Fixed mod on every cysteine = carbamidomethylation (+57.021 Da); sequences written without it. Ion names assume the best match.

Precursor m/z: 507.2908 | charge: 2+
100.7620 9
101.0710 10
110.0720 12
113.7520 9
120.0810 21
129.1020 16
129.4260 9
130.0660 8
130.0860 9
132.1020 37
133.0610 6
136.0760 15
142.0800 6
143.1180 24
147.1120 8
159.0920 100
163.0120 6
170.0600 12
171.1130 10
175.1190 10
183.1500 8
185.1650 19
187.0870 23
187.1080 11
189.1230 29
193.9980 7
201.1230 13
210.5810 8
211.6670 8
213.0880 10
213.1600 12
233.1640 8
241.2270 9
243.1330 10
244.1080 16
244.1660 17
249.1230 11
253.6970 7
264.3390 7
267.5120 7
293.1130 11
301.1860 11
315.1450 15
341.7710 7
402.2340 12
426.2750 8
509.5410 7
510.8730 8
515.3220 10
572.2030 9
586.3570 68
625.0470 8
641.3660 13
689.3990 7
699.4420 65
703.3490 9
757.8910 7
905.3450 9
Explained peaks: 147.11 (y1 +K), 244.17 (y2 +P), 301.19 (y3 +G), 402.23 (y4 +T), 515.32 (y5 +I), 586.36 (y6 +A), 699.44 (y7 +L), 315.15 (b3 +AGW), 129.10 (y1-18), 130.09 (y1-17), 101.07 (a2), 159.09 (immonium W)
Putative peptide: AGWLAITGPK (99%)
Explained intensity: 39% | Bonds covered: 7 of 9 | Protein's organism: Mycobacterium tuberculosis | Neutral mass: 1012.567 Da

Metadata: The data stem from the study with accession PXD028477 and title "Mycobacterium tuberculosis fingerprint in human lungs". The study's record names Homo sapiens and Mycobacterium tuberculosis H37Rv. Proof-of-concept study testing whether pulmonary tuberculosis can be diagnosed from exhaled breath condensate (EBC) by detecting Mycobacterium tuberculosis lipids, lipoarabinomannan and proteins. Label-free proteomics compared individual EBCs from smear-positive adult TB patients and culture- or smear-positive children with healthy adults, healthy children and adults with bacterial pneumonia, and followed some children during anti-TB treatment. For digestion, trypsin was used. Spectrometer: Q Exactive HF-X.